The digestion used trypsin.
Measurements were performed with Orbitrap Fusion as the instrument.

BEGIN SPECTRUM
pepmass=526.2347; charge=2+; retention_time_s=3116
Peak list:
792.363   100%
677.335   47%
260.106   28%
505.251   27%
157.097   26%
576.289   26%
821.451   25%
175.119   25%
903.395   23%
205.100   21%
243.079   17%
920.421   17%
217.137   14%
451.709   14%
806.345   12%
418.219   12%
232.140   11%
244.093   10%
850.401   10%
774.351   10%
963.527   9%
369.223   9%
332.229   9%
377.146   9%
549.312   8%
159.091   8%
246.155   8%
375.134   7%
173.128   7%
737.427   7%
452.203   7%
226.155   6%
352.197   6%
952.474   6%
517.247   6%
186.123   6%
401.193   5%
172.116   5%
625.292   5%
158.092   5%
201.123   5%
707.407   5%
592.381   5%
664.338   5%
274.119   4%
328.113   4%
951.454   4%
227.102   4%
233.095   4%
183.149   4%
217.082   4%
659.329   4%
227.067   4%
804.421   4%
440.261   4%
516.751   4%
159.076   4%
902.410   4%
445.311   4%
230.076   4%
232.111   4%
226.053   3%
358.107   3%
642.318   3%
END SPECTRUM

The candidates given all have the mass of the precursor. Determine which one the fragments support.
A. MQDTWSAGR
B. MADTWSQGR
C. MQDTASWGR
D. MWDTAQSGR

Best fit: C

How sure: 0.99
Interpreted peaks:
m/z 158.092: y1-NH3+
m/z 159.076: internal AS
m/z 159.091: imm. W
m/z 175.119: y1+
m/z 217.082: internal DT
m/z 232.111: a2+
m/z 232.140: y2+
m/z 243.079: b2-NH3+
m/z 244.093: internal QD
m/z 260.106: b2+
m/z 274.119: internal SW
m/z 358.107: b3-NH3+
m/z 375.134: b3+
m/z 401.193: y3-NH3+
m/z 418.219: y3+
m/z 451.709: y8-H2O++
m/z 452.203: y8-NH3++
m/z 505.251: y4+
m/z 576.289: y5+
m/z 659.329: y6-H2O+
m/z 677.335: y6+
m/z 774.351: y7-H2O+
m/z 792.363: y7+
m/z 902.410: y8-H2O+
m/z 903.395: y8-NH3+
m/z 920.421: y8+